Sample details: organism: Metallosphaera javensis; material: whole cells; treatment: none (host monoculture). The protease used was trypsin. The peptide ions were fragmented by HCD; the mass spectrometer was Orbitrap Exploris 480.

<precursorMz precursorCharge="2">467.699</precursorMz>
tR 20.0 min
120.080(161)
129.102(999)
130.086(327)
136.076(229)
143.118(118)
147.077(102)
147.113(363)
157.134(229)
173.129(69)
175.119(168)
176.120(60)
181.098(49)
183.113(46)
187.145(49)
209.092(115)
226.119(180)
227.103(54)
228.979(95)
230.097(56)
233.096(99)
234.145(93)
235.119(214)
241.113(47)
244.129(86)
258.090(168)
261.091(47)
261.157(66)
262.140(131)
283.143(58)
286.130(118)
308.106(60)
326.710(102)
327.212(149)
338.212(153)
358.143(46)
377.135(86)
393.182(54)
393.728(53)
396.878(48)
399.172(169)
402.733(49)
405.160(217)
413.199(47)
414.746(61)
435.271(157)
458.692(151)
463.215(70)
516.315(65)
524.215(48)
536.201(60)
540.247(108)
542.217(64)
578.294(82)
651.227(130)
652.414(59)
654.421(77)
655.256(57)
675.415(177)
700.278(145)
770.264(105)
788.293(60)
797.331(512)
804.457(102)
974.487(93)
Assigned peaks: y1 +K (147.113); y2 +D (262.140); y3 +M (393.182); y4 +F (540.247); y5 +C[Carbamidomethyl] (700.278); y6 +P (797.331); y6²⁺ (399.172); b2 +HP (235.119); b4 +C[Carbamidomethyl]F (542.217); b6 +MD (788.293); y1-H2O (129.102); y1-NH3 (130.086); y2-H2O (244.129); b3-H2O (377.135); b4-H2O (524.215); b5-H2O (655.256); b6-H2O (770.264); precursor-H2O²⁺ (458.692); PC[Carbamidomethyl]F internal (405.160); PC[Carbamidomethyl]FM internal (536.201); PC[Carbamidomethyl]FMD internal (651.227); imm. F (120.080)
Proposed peptides:
  HPC[Carbamidomethyl]FMDK, probability 0.99
Explained intensity: 52%
Neutral mass: 933.383 Da